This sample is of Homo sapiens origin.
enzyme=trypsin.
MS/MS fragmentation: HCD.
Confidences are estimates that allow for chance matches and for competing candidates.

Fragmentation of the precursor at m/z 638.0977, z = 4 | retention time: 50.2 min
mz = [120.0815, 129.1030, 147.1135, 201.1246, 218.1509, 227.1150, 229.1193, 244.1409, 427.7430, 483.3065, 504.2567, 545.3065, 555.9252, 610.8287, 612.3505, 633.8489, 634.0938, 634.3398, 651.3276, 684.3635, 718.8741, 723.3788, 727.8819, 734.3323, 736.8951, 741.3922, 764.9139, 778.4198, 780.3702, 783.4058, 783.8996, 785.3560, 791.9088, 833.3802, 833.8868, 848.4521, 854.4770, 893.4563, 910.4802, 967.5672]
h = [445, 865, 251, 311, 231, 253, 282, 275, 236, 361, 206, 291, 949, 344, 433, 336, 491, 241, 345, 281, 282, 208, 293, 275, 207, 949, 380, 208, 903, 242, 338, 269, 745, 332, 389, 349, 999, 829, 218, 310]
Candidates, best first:
  SRPYFELKAQFSQILEEHKAK, near certain, 99%
Modifications: none | Elemental formula: C117H181N31O33 | Theoretical neutral mass: 2548.3438 Da | Bond coverage: 16 of 20 | Precursor neutral mass: 2548.362 Da
Interpreted peaks: {"y1 +K": 147.11, "y2 +A": 218.15, "y4 +HK": 483.31, "y5 +E": 612.35, "y6 +E": 741.39, "y7 +L": 854.48, "y7^2": 427.74, "y8 +I": 967.57, "y13^2": 764.91, "b2 +SR": 244.14, "b4 +PY": 504.26, "b5 +F": 651.33, "b6 +E": 780.37, "b7 +L": 893.46, "b10^2 +KAQ": 610.83, "b11^2 +F": 684.36, "b12^2 +S": 727.88, "b13^2 +Q": 791.91, "b14^2 +I": 848.45, "y1-H2O": 129.10, "y2-NH3": 201.12, "y6-H2O": 723.38, "b2-NH3": 227.12, "b12-H2O^2": 718.87, "int. PYFELK": 778.42, "immonium F": 120.08}